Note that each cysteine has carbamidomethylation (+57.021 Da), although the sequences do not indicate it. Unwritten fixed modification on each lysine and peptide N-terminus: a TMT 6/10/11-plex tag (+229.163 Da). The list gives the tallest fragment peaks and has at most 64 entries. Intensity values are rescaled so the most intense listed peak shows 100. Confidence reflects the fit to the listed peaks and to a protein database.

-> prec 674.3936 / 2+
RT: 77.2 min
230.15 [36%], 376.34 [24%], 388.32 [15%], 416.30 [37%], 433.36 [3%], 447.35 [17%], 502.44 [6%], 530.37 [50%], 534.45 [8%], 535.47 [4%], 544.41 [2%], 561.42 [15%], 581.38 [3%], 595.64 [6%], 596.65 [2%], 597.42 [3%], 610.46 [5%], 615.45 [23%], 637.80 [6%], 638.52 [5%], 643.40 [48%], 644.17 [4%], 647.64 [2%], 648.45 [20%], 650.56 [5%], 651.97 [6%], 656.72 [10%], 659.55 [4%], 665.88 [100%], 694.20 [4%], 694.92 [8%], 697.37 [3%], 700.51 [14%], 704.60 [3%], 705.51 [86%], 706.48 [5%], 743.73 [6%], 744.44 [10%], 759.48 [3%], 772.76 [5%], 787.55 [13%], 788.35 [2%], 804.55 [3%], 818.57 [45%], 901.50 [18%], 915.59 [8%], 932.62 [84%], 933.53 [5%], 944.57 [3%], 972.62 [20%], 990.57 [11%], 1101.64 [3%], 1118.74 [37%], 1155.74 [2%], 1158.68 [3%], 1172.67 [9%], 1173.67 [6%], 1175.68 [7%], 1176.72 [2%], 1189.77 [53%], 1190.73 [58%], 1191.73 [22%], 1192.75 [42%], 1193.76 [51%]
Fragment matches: y(1) 376.34 | a(1) 388.32 | b(1) 416.30 | y(2) 447.35 | a(2) 502.44 | b(2) 530.37 | y(3)-NH3 544.41 | y(3) 561.42 | a(3) 615.45 | b(3) 643.40 | y(4) 648.45 | p-H2O++ 665.88 | b(4) 700.51 | y(5) 705.51 | y(5) isotope 706.48 | a(5) 759.48 | b(5) 787.55 | b(5) isotope 788.35 | y(6) 818.57 | b(6) 901.50 | y(7)-NH3 915.59 | y(7) 932.62 | y(7) isotope 933.53 | a(7) 944.57 | b(7) 972.62
Matches:
1. WNLGSNAK (0.99)
Chemical formula: C55[13C]8H100N14[15N]2O16; Explained intensity: 59%; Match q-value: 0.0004; Measured neutral mass: 1346.773 Da; Residues the ladder does not order: none

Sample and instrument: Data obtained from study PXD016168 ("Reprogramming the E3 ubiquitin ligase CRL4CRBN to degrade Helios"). Species sampled: Homo sapiens. Sample details: run type: fraction series; strain: Jurkat; material: cells; health: T-cell acute lymphoblastic leukemia cell line; time: 4 hours; tmt channels: vehicle (DMSO) x3, ALV1 1 µM, ALV2 1 µM; fraction: 13. Proteins were cut into peptides with trypsin. Precursors were fragmented using CID; instrument: Orbitrap Fusion Lumos. Fragment m/z values are accurate only to about 0.5.